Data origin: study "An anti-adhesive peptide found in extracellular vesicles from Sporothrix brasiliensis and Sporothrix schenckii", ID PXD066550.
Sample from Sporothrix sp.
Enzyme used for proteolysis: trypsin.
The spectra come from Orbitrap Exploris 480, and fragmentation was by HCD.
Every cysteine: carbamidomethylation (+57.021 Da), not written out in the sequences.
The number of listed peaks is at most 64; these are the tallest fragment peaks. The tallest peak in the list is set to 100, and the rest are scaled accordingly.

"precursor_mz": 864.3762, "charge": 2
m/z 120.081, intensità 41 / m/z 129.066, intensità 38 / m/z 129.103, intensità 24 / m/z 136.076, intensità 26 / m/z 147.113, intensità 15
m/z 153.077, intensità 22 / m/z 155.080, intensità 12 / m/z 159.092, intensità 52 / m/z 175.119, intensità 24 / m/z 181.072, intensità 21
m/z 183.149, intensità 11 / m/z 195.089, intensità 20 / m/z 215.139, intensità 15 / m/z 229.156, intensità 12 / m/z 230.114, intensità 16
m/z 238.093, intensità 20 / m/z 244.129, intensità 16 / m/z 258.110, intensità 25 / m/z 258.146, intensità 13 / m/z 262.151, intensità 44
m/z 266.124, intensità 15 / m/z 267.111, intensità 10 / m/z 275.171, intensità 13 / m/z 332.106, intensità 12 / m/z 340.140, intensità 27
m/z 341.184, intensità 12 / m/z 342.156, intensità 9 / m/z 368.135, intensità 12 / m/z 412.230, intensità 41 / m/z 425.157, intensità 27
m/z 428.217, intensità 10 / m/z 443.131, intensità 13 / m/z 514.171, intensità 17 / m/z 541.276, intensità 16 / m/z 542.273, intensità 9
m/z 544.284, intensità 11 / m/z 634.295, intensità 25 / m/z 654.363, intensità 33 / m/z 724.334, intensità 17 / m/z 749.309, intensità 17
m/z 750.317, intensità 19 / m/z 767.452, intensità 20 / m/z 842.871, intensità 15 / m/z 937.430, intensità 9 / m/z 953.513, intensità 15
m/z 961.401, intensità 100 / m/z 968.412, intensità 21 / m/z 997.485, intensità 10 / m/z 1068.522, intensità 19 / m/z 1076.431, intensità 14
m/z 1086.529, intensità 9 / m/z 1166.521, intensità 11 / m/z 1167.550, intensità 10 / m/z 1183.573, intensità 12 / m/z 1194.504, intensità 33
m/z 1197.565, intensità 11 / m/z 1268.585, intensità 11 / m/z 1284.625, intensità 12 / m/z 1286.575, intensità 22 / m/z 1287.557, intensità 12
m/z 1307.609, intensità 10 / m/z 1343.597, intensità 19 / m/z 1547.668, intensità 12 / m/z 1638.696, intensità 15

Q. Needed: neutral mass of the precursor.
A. 1726.738 Da, obtained as 2 × (m/z − 1.00728).

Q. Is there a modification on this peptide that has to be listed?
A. Yes, it has carbamylation on the N-terminus.

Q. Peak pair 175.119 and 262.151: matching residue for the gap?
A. The gap amounts to 87.032; the matching residue is serine (S) at residue mass 87.032.

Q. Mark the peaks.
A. y8 961.40; imm W 159.09; y2 262.15; imm F 120.08; y5 634.30; y1 175.12; a1 153.08; y11 1286.58; b1 181.07; b2 238.09; y12 1343.60; y9 1076.43; y14 1547.67

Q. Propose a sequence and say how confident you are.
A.
1. [Carbamyl]-HGFGPLDPDDAWDSR [90%]

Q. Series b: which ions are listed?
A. b1 and b2.